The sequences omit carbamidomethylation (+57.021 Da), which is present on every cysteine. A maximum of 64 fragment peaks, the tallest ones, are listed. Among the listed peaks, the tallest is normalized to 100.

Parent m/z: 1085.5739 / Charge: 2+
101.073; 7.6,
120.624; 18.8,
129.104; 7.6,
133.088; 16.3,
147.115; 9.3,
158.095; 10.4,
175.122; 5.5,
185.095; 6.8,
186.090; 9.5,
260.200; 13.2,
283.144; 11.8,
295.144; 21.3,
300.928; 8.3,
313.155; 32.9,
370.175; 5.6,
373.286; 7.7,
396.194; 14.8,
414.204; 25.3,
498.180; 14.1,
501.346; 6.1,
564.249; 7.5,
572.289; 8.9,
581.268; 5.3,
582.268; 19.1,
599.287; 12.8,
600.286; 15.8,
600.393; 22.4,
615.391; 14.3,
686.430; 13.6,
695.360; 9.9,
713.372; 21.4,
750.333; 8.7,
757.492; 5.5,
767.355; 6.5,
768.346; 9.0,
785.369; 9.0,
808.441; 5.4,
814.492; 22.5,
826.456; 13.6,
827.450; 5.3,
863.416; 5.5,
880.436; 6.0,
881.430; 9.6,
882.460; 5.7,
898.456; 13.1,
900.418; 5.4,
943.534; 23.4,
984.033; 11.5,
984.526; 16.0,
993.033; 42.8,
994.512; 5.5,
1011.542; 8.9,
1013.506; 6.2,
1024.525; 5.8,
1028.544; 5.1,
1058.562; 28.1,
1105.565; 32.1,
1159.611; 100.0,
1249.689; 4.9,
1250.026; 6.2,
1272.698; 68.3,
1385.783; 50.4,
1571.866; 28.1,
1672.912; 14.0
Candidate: NAPSQTWLITDEGAANQILK
Estimated probability: 0.99
PTMs: none | Precursor mass error: +12.3 ppm | Explained intensity: 74% | Bonds covered: 18 of 19 | Neutral mass: 2169.133 Da
Fragment annotation: 147.115 is y1 | 260.200 is y2 | 373.286 is y3 | 501.346 is y4 | 615.391 is y5 | 686.430 is y6 | 814.492 is y8 | 943.534 is y9 | 1058.562 is y10 | 1159.611 is y11 | 1272.698 is y12 | 1385.783 is y13 | 1571.866 is y14 | 1672.912 is y15 | 993.033 is y18++ | 1028.544 is y19++ | 186.090 is b2 | 283.144 is b3 | 370.175 is b4 | 599.287 is b6 | 785.369 is b7 | 898.456 is b8 | 1011.542 is b9 | 129.104 is y1-H2O | 984.033 is y18-H2O++ | 984.526 is y18-NH3++ | 767.355 is b7-H2O | 768.346 is b7-NH3 | 880.436 is b8-H2O | 881.430 is b8-NH3 | 994.512 is b9-NH3 | 158.095 is a2 | 185.095 is internal PS | 295.144 is internal PSQ-H2O | 313.155 is internal PSQ | 414.204 is internal PSQT | 600.286 is internal PSQTW | 713.372 is internal PSQTWL | 101.073 is imm(Q)

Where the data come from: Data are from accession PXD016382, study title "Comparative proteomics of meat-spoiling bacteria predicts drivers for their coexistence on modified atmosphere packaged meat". Sample details: material: bacterial cells; medium: meat simulation medium; time: exponential growth phase. Protease used: trypsin. Tandem mass spectra were obtained on Q Exactive HF-X by means of HCD fragmentation.